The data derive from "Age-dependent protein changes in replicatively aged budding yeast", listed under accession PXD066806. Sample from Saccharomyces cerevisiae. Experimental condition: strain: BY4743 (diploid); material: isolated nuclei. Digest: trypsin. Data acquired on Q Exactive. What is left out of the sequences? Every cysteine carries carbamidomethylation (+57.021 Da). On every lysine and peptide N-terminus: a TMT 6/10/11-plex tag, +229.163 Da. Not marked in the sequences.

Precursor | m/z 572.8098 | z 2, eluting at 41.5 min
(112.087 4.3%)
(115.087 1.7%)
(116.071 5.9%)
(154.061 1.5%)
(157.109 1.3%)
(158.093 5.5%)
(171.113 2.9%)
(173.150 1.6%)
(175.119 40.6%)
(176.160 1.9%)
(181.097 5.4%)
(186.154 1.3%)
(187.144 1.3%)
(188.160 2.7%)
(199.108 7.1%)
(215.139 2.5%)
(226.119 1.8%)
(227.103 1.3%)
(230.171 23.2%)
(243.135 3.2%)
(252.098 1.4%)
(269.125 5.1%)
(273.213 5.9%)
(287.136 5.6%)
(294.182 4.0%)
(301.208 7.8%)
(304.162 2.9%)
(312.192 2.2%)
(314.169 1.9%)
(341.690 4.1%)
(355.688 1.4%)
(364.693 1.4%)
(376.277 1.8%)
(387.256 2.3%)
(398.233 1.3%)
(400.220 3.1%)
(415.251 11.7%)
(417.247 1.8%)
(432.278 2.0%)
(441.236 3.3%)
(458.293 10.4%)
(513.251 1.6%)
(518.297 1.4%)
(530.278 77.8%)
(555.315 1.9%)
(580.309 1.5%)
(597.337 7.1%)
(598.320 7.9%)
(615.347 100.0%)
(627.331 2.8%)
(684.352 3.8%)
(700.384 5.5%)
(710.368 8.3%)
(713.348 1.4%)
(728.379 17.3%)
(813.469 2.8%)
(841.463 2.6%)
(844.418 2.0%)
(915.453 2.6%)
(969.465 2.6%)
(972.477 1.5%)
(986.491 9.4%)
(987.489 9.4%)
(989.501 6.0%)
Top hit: ANDPTIER
Conf.: 99%
Formula: C45[13C]4H82N13[15N]O17
Monoisotopic mass: 1143.6087 Da
Precursor error: -3.2 ppm
Share of listed intensity explained: 81%
From protein: V-type proton ATPase subunit B (VMA2, P16140)
Residues: 245-252
Cleavage: one end was not made by the enzyme
Order not fixed by the main ion series: none
Marked peaks:
175.12,y1
304.16,y2
417.25,y3
518.30,y4
615.35,y5
844.42,y7
301.21,b1
415.25,b2
530.28,b3
627.33,b4
728.38,b5
841.46,b6
157.11,y1-H2O
158.09,y1-NH3
287.14,y2-NH3
400.22,y3-NH3
597.34,y5-H2O
598.32,y5-NH3
713.35,y6-NH3
513.25,b3-NH3
710.37,b5-H2O
273.21,a1
387.26,a2
700.38,a5
813.47,a6
171.11,PT-CO internal
181.10,PT-H2O internal
187.14,TI-CO internal
199.11,PT internal
215.14,TI internal
243.14,IE internal
294.18,PTI-H2O internal
312.19,PTI internal
441.24,PTIE internal
112.09,R-NH3 immonium
230.17,cleaved tag